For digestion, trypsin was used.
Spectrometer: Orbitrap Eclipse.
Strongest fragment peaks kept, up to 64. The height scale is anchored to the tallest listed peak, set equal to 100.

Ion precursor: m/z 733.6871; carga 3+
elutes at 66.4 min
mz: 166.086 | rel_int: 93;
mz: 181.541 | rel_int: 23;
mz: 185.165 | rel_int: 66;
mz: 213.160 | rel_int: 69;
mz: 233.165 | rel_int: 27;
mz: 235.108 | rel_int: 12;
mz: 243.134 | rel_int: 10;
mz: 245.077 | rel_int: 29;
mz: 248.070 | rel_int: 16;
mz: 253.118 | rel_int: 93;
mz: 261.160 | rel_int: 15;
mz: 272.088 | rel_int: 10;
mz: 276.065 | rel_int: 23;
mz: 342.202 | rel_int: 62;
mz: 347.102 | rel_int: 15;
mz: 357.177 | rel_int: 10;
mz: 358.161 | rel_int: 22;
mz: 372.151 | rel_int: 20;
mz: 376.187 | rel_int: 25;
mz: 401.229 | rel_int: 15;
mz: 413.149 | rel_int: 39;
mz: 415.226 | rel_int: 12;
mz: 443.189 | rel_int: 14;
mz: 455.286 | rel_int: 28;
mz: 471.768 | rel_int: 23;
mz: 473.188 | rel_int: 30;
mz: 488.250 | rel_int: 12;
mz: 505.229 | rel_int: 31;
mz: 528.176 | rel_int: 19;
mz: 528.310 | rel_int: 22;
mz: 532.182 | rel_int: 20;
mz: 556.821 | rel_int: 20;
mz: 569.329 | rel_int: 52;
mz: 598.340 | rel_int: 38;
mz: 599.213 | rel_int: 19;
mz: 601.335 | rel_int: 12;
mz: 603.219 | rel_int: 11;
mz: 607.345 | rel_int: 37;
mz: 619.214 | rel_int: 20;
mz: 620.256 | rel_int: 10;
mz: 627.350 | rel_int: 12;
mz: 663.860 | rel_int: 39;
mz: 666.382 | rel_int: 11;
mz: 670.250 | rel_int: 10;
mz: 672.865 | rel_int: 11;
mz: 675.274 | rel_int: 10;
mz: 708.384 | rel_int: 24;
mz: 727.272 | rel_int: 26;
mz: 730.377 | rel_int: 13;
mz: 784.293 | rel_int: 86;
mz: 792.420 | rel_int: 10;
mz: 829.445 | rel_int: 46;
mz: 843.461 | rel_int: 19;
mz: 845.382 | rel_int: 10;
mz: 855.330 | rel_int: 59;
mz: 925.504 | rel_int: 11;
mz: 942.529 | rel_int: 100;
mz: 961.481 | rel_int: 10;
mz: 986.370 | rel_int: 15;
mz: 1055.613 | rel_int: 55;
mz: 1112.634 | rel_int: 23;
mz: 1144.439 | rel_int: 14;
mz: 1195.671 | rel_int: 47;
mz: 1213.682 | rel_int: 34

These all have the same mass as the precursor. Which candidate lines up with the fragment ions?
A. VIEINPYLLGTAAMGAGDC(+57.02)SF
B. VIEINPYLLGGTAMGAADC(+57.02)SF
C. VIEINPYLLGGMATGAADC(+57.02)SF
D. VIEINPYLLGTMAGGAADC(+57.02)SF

(D)

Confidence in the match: very strong, 99%
Fragment matches: 166.086 y1; 185.165 a2; 213.160 b2; 235.108 y2-H2O; 243.134 int. IE; 248.070 int. C(+57.02)S; 253.118 y2; 276.065 int. DC(+57.02); 342.202 b3; 347.102 int. ADC(+57.02); 357.177 int. EIN; 413.149 y3; 455.286 b4; 488.250 int. INPY; 528.176 y4; 569.329 b5; 599.213 y5; 666.382 b6; 670.250 y6; 727.272 y7; 784.293 y8; 829.445 b7; 855.330 y9; 925.504 b8-NH3; 942.529 b8; 986.370 y10; 1055.613 b9; 1112.634 b10; 1144.439 y12; 1195.671 b11-H2O; 1213.682 b11